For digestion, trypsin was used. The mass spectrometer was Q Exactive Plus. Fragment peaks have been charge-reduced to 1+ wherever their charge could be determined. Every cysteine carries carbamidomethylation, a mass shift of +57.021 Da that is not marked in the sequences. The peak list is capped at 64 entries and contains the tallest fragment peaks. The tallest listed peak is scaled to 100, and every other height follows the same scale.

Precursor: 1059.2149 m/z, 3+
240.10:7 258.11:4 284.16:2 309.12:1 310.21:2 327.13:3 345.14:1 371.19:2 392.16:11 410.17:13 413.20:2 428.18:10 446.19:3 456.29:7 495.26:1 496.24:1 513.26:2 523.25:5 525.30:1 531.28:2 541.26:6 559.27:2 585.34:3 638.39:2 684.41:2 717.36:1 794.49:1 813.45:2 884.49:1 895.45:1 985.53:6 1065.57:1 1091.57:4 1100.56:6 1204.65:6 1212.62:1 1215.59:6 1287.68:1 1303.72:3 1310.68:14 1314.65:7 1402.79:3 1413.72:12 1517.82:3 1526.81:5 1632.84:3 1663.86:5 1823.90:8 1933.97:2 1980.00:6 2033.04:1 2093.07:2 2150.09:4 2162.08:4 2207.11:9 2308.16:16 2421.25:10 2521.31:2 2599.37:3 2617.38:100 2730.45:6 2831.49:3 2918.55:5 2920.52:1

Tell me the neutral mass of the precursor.
3174.623 Da, found by subtracting 1.00728 from the m/z and multiplying the difference by 3.

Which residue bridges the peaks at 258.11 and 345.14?
The gap amounts to 87.03; the matching residue is serine (S) at residue mass 87.03.

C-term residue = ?
Arginine (R)

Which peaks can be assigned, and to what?
456.29 is y4, 585.34 is y5 +E, 684.41 is y6 +V, 813.45 is y7 +E, 884.49 is y8 +A, 985.53 is y9 +T, 1100.56 is y10 +D, 1215.59 is y11 +D, 1314.65 is y12 +V, 1413.72 is y13 +V, 1526.81 is y14 +I, 1663.86 is y15 +H, 1823.90 is y16 +C, 1980.00 is y18 +GV, 2093.07 is y19 +I, 2150.09 is y20 +G, 2207.11 is y21 +G, 2308.16 is y22 +T, 2421.25 is y23 +I, 2617.38 is y25 +PV, 2730.45 is y26 +I, 2831.49 is y27 +T, 2918.55 is y28 +S, 258.11 is b2 +EQ, 345.14 is b3 +S, 446.19 is b4 +T, 559.27 is b5 +I, 2599.37 is y25-H2O, 240.10 is b2-H2O, 327.13 is b3-H2O, 428.18 is b4-H2O, 541.26 is b5-H2O, 531.28 is a5, 310.21 is internal IPV, 525.30 is internal PVITGG

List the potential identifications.
  EQSTIPVITGGIGVCHIVVDDTAEVEPALR | 0.99

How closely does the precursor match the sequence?
Expected m/z 1059.2150; deviation -0.1 ppm.

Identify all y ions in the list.
y4, y5, y6, y7, y8, y9, y10, y11, y12, y13, y14, y15, y16, y18, y19, y20, y21, y22, y23, y25, y26, y27 and y28.

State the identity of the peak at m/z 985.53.
m/z 985.53 is identified as y9, representing the last 9 residues (TAEVEPALR), charge 1+.